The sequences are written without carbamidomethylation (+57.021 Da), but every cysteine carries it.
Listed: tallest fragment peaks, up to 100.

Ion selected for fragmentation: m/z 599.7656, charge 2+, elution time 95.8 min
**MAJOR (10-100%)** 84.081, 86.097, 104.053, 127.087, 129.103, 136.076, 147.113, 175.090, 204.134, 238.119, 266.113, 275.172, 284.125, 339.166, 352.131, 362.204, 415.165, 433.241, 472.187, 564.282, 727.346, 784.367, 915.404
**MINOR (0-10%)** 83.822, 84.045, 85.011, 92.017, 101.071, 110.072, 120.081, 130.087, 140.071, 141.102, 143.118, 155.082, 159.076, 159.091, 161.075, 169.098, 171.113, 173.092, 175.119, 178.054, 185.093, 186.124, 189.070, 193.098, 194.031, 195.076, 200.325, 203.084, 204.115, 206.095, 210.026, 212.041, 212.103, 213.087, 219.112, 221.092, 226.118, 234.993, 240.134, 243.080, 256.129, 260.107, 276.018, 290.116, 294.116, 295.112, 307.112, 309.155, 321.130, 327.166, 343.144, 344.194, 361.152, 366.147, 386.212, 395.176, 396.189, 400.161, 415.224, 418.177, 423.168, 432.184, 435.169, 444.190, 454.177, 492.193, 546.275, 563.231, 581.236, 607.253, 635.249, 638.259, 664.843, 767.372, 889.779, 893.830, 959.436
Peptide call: (pyro)-QTAMGYMASAGK
Probability: 0.99
Modified residues: cyclisation to pyroglutamate on the N-terminus | Formula: C50H79N13O17S2 | Theoretical neutral mass: 1197.5158 Da | Precursor mass error: +0.7 ppm | Bond coverage: 10 of 11 | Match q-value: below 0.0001 | Source protein: Uncharacterized protein (LtaPh_3315600, A0A640KQV2) | Residues: 23-34 | Organism: Leishmania tarentolae | Measured neutral mass: 1197.517 Da
Fragment ions: 147.113 -> y_1, 204.134 -> y_2, 275.172 -> y_3, 362.204 -> y_4, 433.241 -> y_5, 564.282 -> y_6, 727.346 -> y_7, 784.367 -> y_8, 915.404 -> y_9, 213.087 -> b_2, 284.125 -> b_3, 415.165 -> b_4, 472.187 -> b_5, 635.249 -> b_6, 129.103 -> y_1-18, 130.087 -> y_1-17, 186.124 -> y_2-18, 344.194 -> y_4-18, 546.275 -> y_6-18, 195.076 -> b_2-18, 266.113 -> b_3-18, 454.177 -> b_5-18, 84.045 -> a_1, 185.093 -> a_2, 256.129 -> a_3, 444.190 -> a_5, 607.253 -> a_6, 155.082 -> int(TA-18), 159.076 -> int(AS), 161.075 -> int(MG-28), 173.092 -> int(TA), 175.090 -> int(AM-28), 189.070 -> int(MG), 193.098 -> int(GY-28), 203.084 -> int(AM), 221.092 -> int(GY), 260.107 -> int(AMG), 290.116 -> int(MAS), 295.112 -> int(YM), 352.131 -> int(MGY), 361.152 -> int(TAMG), 366.147 -> int(YMA), 423.168 -> int(AMGY), 84.081 -> imm. K-17, 101.071 -> imm. Q, 104.053 -> imm. M, 136.076 -> imm. Y

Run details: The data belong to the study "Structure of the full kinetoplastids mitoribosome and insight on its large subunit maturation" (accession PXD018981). Species in the dataset: Leishmania tarentolae and Trypanosoma cruzi cruzi. Peptides were generated by digestion with trypsin. Acquisition was done on Q Exactive.